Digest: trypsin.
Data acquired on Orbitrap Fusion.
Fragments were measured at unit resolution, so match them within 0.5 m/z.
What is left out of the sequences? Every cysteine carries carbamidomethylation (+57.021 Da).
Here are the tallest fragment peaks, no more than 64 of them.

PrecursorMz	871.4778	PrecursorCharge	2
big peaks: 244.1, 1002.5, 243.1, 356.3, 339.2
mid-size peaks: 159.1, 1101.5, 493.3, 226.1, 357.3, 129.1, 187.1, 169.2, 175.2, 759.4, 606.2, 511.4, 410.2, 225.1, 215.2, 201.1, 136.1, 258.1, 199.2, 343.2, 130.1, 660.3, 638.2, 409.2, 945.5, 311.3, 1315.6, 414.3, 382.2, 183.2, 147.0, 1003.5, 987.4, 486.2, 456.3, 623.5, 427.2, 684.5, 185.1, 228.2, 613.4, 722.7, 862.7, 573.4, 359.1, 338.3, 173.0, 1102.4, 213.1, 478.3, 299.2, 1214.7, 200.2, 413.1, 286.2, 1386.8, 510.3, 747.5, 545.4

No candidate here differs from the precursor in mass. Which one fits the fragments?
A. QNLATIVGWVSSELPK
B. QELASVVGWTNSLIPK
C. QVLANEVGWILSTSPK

A fits best.

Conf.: very strong, 99%
Marked peaks: 147.0 y1; 244.1 y2; 357.3 y3; 486.2 y4; 573.4 y5; 660.3 y6; 759.4 y7; 945.5 y8; 1002.5 y9; 1101.5 y10; 1214.7 y11; 1315.6 y12; 1386.8 y13; 243.1 b2; 356.3 b3; 427.2 b4; 129.1 y1-H2O; 225.1 b2-H2O; 338.3 b3-H2O; 409.2 b4-H2O; 410.2 b4-NH3; 510.3 b5-H2O; 215.2 a2; 613.4 a6; 226.1 y2-H2O or b2-NH3; 339.2 y3-H2O or b3-NH3; 862.7 p-H2O^2; 159.1 imm. W; 1003.5 y9 isotope; 1102.4 y10 isotope